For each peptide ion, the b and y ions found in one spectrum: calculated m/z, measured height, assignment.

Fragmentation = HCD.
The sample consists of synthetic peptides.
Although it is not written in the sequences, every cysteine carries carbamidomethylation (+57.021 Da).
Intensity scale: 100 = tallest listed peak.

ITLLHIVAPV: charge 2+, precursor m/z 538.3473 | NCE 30
215.1390 100 y2
286.1761 12 y3
346.2287 1 b6++
431.2815 1 y8++
479.8078 1 b9++
578.3661 14 b5
635.3875 1 y6
691.4501 12 b6
748.4716 9 y7
790.5186 12 b7
861.5557 22 y8
962.6033 1 y9

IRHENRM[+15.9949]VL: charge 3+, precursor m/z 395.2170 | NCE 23
132.1019 36 y1
204.1293 14 b3++
231.1703 7 y2
268.6506 14 b4++
270.1924 7 b2
403.7226 14 b6++
407.2514 21 b3
457.7293 7 y7++
477.2403 36 b7++
526.7745 100 b8++
535.7798 50 y8++
648.3497 14 y5
777.3923 7 y6

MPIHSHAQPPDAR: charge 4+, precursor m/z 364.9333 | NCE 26
175.1190 12 y1
181.0951 4 y3++
229.1005 2 b2
229.6215 5 y4++
246.1561 100 y2
278.1479 36 y5++
301.4816 6 b8+++
352.1709 6 b6++
361.1830 43 y3
372.5162 3 y10+++
387.6894 8 b7++
442.5618 5 y12+++
446.2252 4 y8++
451.7187 48 b8++
458.2358 53 y4
479.2435 3 b4
489.7412 5 y9++
500.2451 4 b9++
555.2885 49 y5
558.2707 18 y10++
614.8127 5 y11++
683.3471 4 y6
703.3344 2 b6
754.3842 7 y7
774.3716 13 b7
891.4431 3 y8
902.4301 4 b8

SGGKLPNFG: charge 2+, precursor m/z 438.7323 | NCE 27
145.0608 27 b2
202.0822 3 b3
223.1077 48 y2
270.6606 5 b6++
327.6821 14 b7++
330.1772 12 b4
401.2163 6 b8++
434.2034 17 y4
443.2613 39 b5
540.3140 6 b6
547.2875 4 y5
654.3569 100 b7
732.4039 15 y7
789.4254 10 y8

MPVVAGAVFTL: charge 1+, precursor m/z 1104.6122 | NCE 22
229.1005 2 b2
328.1689 3 b3
380.2180 2 y3
427.2374 6 b4
498.2745 17 b5
555.2960 6 b6
607.3450 3 y6
626.3331 42 b7
678.3821 10 y7
725.4014 100 b8
777.4505 7 y8
872.4698 54 b9
973.5176 71 b10

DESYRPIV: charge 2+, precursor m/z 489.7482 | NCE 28
118.0863 13 y1
245.0768 47 b2
326.1403 2 b5++
328.2231 7 y3
332.1089 6 b3
367.7134 1 y6++
374.6667 5 b6++
431.2087 2 b7++
484.3242 12 y4
647.3875 23 y5
651.2733 10 b5
734.4196 100 y6
861.4101 11 b7

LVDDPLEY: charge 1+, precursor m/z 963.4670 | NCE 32
182.0812 5 y1
213.1598 41 b2
311.1237 19 y2
328.1867 16 b3
424.2078 10 y3
443.2137 57 b4
521.2606 100 y4
540.2664 49 b5
636.2875 6 y5
653.3505 35 b6
782.3931 27 b7

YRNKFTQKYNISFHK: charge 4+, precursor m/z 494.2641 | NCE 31
147.1128 100 y1
259.6397 4 y4++
284.1717 26 y2
316.1818 4 y5++
320.1717 9 b2
346.1907 22 y8+++
355.1927 48 b5++
405.7165 9 b6++
431.2401 22 y3
434.2146 9 b3
448.5667 9 b10+++
469.7458 4 b7++
471.5822 13 y11+++
486.2614 22 b11+++
515.2720 9 b12+++
518.2722 78 y4
518.7823 13 y8++
533.7933 26 b8++
562.3096 74 b4
564.2949 9 b13+++
582.8116 13 y9++
609.9811 13 b14+++
615.3250 35 b9++
631.3562 22 y5
633.3355 48 y10++
672.3464 35 b10++
706.8697 9 y11++
745.3992 17 y6
845.9387 17 b13++
908.4625 13 y7
1036.5575 4 y8

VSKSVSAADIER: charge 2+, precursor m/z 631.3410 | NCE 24
175.1190 6 y1
315.2027 26 b3
402.2347 19 b4
417.2456 7 y3
501.3031 20 b5
532.2725 7 y4
538.2908 98 y10++
581.8068 58 y11++
603.3097 19 y5
659.3723 5 b7
674.3468 22 y6
761.3788 94 y7
845.4363 6 b9
860.4472 46 y8
947.4792 100 y9
1075.5742 5 y10

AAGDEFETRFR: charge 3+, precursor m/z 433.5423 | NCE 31
143.0815 13 b2
175.1190 8 y1
290.1717 11 y4++
322.1874 3 y2
354.6930 2 y5++
428.2272 11 y6++
492.7485 40 y7++
550.2620 8 y8++
578.7727 100 y9++
614.2913 43 y10++
708.3787 1 y5

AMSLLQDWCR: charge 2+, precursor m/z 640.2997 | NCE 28
175.1190 10 y1
203.0849 29 b2
290.1169 31 b3
335.1496 10 y2
382.6609 3 y5++
403.2010 13 b4
439.2029 10 y6++
495.7449 3 y7++
516.2850 7 b5
521.2289 24 y3
539.2609 5 y8++
604.7812 3 y9++
636.2559 45 y4
644.3436 2 b6
759.3705 1 b7
764.3145 100 y5
877.3985 86 y6
990.4825 23 y7
1077.5146 70 y8